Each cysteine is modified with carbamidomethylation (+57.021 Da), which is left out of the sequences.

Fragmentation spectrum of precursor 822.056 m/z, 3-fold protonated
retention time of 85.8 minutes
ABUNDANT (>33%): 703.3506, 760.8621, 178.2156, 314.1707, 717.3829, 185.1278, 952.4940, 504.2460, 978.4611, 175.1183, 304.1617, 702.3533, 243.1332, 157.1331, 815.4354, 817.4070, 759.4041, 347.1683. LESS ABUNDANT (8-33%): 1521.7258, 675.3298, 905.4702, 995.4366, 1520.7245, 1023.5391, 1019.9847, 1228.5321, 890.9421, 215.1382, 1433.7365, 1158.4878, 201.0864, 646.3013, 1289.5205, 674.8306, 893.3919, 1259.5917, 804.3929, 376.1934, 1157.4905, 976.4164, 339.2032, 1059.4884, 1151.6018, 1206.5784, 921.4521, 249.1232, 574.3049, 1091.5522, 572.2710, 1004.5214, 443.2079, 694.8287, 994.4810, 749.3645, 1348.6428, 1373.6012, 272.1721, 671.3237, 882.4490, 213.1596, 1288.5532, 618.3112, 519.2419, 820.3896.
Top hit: LPGAICSLTCGGADIGTAMAKDER 0.90
Formula: C100H170N30O36S3; Theoretical neutral mass: 2463.1556 Da; Neutral mass: 2463.146 Da; Stretches of unproven order: L1-A4, I5-A13, A20-D22
What each peak is: y1 at 175.1183 | y2 at 304.1617 | b4 at 339.2032 | y5 at 618.3112 | y6 at 749.3645 | y7 at 820.3896 | y8 at 921.4521 | y9 at 978.4611 | y10 at 1091.5522 | y11 at 1206.5784 | y12-H2O at 1259.5917 | b14 at 1373.6012

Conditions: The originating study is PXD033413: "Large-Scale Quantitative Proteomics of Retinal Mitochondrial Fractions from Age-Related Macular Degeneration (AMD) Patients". The sample under study is from Homo sapiens. Recorded for this sample: material: retinal pigment epithelium, organelle-enriched fraction; clinical group: early AMD (Minnesota Grading System stage 2). The digestion used trypsin. Instrument used: Orbitrap Fusion Lumos.